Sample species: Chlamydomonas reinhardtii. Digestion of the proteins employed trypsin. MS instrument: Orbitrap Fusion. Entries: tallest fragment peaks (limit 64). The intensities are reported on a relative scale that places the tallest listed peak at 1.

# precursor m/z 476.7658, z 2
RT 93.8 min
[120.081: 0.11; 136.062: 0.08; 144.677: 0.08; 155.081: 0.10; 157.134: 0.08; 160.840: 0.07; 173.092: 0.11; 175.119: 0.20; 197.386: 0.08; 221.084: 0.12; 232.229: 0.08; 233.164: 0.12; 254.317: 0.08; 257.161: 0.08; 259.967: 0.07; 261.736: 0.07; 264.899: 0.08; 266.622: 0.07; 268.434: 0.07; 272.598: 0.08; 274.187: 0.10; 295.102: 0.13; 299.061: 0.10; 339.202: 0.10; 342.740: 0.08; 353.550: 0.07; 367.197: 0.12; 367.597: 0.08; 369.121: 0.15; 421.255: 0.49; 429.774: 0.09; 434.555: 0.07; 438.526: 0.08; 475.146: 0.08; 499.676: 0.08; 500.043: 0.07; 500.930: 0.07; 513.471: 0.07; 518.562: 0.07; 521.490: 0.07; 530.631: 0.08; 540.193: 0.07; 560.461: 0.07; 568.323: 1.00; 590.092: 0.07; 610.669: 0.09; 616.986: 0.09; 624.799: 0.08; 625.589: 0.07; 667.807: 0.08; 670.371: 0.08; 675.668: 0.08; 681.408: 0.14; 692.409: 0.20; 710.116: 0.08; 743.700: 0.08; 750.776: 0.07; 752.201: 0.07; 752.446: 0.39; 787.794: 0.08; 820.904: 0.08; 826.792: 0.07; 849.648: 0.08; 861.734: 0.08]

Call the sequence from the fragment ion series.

The uncharged mass of the precursor at m/z 476.7658 (2+) is 951.517 Da.

y ions, from the C-terminus, starting at water plus a proton (19.018):
y1 175.119: +156.101 = R
y2 274.187: +99.068 = V
y3 421.255: +147.068 = F
y4 568.323: +147.068 = F
y5 681.408: +113.085 = L/I
y6 752.446: +71.038 = A
Whole peptide (MH+) minus the last y ion: 200.08 = a gap (could be A + E, or C + P, in either order)

Putting the steps together: [gap 200.08]ALFFVR. This is not a full sequence. I and L are not distinguished.

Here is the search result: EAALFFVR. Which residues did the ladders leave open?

200.08 = EA (calculated 200.080)
Peptide mass: 951.518 Da (calculated).

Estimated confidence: very high
Peak assignments: {"y(1)": 175.119, "y(2)": 274.187, "y(3)": 421.255, "y(4)": 568.323, "y(5)": 681.408, "y(6)": 752.446, "y(2)-NH3": 257.161, "b(4)-H2O": 367.197, "a(2)": 173.092, "Imm-F": 120.081}